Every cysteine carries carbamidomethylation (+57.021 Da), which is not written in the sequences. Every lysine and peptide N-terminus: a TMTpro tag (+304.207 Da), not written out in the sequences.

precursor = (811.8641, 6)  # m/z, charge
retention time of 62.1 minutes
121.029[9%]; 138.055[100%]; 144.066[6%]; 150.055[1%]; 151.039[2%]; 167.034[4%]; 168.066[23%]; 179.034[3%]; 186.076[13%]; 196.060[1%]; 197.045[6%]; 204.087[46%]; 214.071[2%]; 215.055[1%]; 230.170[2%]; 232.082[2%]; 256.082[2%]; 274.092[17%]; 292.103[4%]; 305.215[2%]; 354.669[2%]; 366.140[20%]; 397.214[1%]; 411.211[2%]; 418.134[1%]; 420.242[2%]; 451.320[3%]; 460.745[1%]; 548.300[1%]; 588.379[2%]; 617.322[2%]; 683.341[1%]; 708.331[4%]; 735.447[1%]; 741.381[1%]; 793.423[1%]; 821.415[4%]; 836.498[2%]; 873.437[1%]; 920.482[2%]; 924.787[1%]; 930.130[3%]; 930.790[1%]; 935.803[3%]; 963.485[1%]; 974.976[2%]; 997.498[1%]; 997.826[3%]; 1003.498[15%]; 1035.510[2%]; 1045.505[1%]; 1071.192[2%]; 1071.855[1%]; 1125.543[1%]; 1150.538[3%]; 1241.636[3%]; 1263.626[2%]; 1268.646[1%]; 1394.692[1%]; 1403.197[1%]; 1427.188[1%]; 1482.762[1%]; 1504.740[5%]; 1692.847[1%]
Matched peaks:
- y1 +K, 451.32
- y2 +H, 588.38
- y3 +F, 735.45
- y4 +T, 836.50
- b1 +D, 420.24
- b2 +Q, 548.30
- b3 +C, 708.33
- b4 +I, 821.42
- b5 +V, 920.48
- b6 +D, 1035.51
- b7 +D, 1150.54
- b8 +I, 1263.63
- a4, 793.42
- ox HexNAc fragment, 138.06
- ox HexNAc fragment, 144.07
- ox HexNAc-2H2O, 168.07
- ox HexNAc-H2O, 186.08
- ox HexNAc, 204.09
- ox HexHexNAc, 366.14
- Y0+++, 935.80
- Y1+++, 1003.50
- Y2+++, 1071.19
- Y0++, 1403.20
- Y1++, 1504.74
- tag ion, 305.22
Likeliest peptide: DQCIVDDITYNVNDTFHK with an N-glycan of about 2061 Da, composition not settled [90%]

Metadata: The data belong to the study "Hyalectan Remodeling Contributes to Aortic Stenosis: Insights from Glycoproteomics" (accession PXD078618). The sample was prepared from Homo sapiens. Guanidine HCl extracts of valve leaflets; reduction, alkylation, trypsin/LysC digestion, C18 cleanup, TMTpro 16plex labelling, HILIC-Z glycopeptide enrichment into 16 fractions; nanoLC C18 on Orbitrap Ascend with HCD-alt-EThcD. Sample details: material: aortic valve leaflet; extract: guanidine HCl extract, glycopeptide enriched (HILIC-Z); multiplexed groups: control valve, noncalcified and calcified regions of diseased valve, pooled reference. The peptides result from digestion with trypsin. How were the spectra acquired? On Orbitrap Ascend, using HCD.